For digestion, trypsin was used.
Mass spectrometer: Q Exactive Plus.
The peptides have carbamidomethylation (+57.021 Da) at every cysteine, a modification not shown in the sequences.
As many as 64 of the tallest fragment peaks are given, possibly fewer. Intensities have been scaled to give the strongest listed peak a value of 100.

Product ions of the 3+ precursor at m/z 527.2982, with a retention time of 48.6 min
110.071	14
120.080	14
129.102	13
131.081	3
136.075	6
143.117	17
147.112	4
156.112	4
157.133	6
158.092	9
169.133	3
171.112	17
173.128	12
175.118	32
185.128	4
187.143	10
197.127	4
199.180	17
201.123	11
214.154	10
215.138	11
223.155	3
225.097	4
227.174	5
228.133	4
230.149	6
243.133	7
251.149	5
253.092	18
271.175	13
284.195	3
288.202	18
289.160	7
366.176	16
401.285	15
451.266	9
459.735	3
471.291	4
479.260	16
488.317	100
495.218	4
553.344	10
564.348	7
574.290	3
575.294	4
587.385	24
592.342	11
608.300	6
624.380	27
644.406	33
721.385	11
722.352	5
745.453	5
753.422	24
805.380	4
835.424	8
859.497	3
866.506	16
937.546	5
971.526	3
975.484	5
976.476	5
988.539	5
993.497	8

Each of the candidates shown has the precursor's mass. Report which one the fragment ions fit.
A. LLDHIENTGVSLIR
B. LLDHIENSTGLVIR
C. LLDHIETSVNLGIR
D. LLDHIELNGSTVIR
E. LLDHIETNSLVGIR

Answer: A
Count the b and y ions that match: 15 for A, 10 for B, 8 for C, 9 for D and 9 for E.

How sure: very strong, 99%
Peak assignments:
175.12 → y1 +R
288.20 → y2 +I
401.29 → y3 +L
488.32 → y4 +S
587.39 → y5 +V
644.41 → y6 +G
745.45 → y7 +T
859.50 → y8 +N
988.54 → y9 +E
227.17 → b2 +LL
479.26 → b4 +DH
592.34 → b5 +I
721.39 → b6 +E
835.42 → b7 +N
993.50 → b9 +TG
158.09 → y1-NH3
271.18 → y2-NH3
471.29 → y4-NH3
459.74 → b8-H2O^2+
975.48 → b9-H2O
976.48 → b9-NH3
199.18 → a2
451.27 → a4
564.35 → a5
173.13 → internal SL-CO
201.12 → internal SL
215.14 → internal IE-CO
223.16 → internal HI-CO
225.10 → internal DH-CO
243.13 → internal IE
251.15 → internal HI
253.09 → internal DH
366.18 → internal LDH
495.22 → internal DHIE
110.07 → immonium H